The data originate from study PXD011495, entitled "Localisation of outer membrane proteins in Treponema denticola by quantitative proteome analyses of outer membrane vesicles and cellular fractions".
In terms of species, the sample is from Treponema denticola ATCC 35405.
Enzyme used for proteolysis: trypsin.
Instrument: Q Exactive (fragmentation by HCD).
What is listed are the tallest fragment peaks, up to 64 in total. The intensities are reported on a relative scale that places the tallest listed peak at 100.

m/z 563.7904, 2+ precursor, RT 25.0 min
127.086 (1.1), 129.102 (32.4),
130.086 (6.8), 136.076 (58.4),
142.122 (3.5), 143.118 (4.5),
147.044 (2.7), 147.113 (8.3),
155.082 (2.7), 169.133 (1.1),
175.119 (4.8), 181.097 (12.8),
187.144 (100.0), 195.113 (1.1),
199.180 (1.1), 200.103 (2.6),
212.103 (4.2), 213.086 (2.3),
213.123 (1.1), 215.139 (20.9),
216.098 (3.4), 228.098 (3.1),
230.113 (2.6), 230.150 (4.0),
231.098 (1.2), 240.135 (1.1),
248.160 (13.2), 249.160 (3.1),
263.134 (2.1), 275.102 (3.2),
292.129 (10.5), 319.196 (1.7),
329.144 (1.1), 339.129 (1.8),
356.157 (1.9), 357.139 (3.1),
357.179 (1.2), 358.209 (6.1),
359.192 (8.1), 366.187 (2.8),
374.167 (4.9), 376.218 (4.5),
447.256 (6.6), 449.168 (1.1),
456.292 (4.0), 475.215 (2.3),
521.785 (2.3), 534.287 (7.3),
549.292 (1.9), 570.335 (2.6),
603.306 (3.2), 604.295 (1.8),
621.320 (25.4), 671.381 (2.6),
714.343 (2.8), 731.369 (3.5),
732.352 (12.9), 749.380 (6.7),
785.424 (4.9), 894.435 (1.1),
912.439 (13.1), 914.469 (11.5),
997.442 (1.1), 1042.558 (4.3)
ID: TLYQSSAQTK - 99%
Modifications: none; Monoisotopic mass: 1125.5666 Da; Precursor error: -0.3 ppm; Cleavages seen: 8 of 9; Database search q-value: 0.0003; Measured neutral mass: 1125.566 Da
Ion assignments:
127.086 (1.1) <unassigned>, 129.102 (32.4) <y1-H2O>,
130.086 (6.8) <y1-NH3>, 136.076 (58.4) <imm Y>,
142.122 (3.5) <unassigned>, 143.118 (4.5) <unassigned>,
147.044 (2.7) <unassigned>, 147.113 (8.3) <y1>,
155.082 (2.7) <unassigned>, 169.133 (1.1) <unassigned>,
175.119 (4.8) <unassigned>, 181.097 (12.8) <unassigned>,
187.144 (100.0) <a2>, 195.113 (1.1) <unassigned>,
199.180 (1.1) <unassigned>, 200.103 (2.6) <internal AQ>,
212.103 (4.2) <internal QT-H2O>, 213.086 (2.3) <unassigned>,
213.123 (1.1) <unassigned>, 215.139 (20.9) <b2>,
216.098 (3.4) <internal QS>, 228.098 (3.1) <unassigned>,
230.113 (2.6) <internal QT>, 230.150 (4.0) <y2-H2O>,
231.098 (1.2) <unassigned>, 240.135 (1.1) <unassigned>,
248.160 (13.2) <y2>, 249.160 (3.1) <unassigned>,
263.134 (2.1) <unassigned>, 275.102 (3.2) <unassigned>,
292.129 (10.5) <internal YQ>, 319.196 (1.7) <unassigned>,
329.144 (1.1) <unassigned>, 339.129 (1.8) <unassigned>,
356.157 (1.9) <unassigned>, 357.139 (3.1) <unassigned>,
357.179 (1.2) <unassigned>, 358.209 (6.1) <y3-H2O>,
359.192 (8.1) <y3-NH3>, 366.187 (2.8) <y7-H2O^2+>,
374.167 (4.9) <internal QSSA>, 376.218 (4.5) <y3>,
447.256 (6.6) <y4>, 449.168 (1.1) <unassigned>,
456.292 (4.0) <unassigned>, 475.215 (2.3) <unassigned>,
521.785 (2.3) <unassigned>, 534.287 (7.3) <y5>,
549.292 (1.9) <unassigned>, 570.335 (2.6) <unassigned>,
603.306 (3.2) <y6-H2O>, 604.295 (1.8) <y6-NH3>,
621.320 (25.4) <y6>, 671.381 (2.6) <unassigned>,
714.343 (2.8) <unassigned>, 731.369 (3.5) <y7-H2O>,
732.352 (12.9) <y7-NH3>, 749.380 (6.7) <y7>,
785.424 (4.9) <unassigned>, 894.435 (1.1) <y8-H2O>,
912.439 (13.1) <y8>, 914.469 (11.5) <unassigned>,
997.442 (1.1) <unassigned>, 1042.558 (4.3) <unassigned>